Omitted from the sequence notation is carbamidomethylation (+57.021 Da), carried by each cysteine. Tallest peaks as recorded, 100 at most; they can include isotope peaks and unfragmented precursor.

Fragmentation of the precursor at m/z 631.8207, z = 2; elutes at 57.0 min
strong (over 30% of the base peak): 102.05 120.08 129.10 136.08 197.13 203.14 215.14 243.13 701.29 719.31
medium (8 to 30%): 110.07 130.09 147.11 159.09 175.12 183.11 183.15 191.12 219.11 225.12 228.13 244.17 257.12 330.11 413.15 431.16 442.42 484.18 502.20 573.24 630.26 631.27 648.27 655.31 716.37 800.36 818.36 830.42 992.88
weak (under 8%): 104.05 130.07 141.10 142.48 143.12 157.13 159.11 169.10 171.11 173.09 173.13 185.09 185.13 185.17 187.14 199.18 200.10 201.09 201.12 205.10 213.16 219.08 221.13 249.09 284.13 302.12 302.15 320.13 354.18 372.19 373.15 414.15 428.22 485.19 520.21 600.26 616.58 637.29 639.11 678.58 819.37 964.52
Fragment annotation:
102.05  a1
104.05  imm. M
173.09  a2
185.13  y2-H2O
200.10  AAG internal
201.09  b2
203.14  y2
228.13  GAV internal
284.13  b3-CH4SO
320.13  a3
330.11  b3-H2O
431.16  b4-H2O
502.20  b5-H2O
520.21  b5
573.24  b6-H2O
648.27  b7
655.31  b8-CH4SO
701.29  b8-H2O
719.31  b8
800.36  b9-H2O
818.36  b9
819.37  b9 iso1
Top candidate: EAM[+15.9949]TAAGAVIEIA (0.99)
Modifications: oxidation on M3
Molecular formula: C53H91N13O20S
Error: +3.5 ppm
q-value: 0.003
From protein: Large ribosomal subunit protein bL12 (rplL, A0A0B7GZL7)
Observed mass: 1261.627 Da
Residues the ladder does not order: E1-A2, M3-A5, A6-G7, I10-E11, I12-A13

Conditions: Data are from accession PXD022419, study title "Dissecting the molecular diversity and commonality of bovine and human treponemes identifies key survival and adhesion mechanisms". Experimental condition: material: cell pellet. Proteins were proteolysed with trypsin. MS/MS acquired on Q Exactive.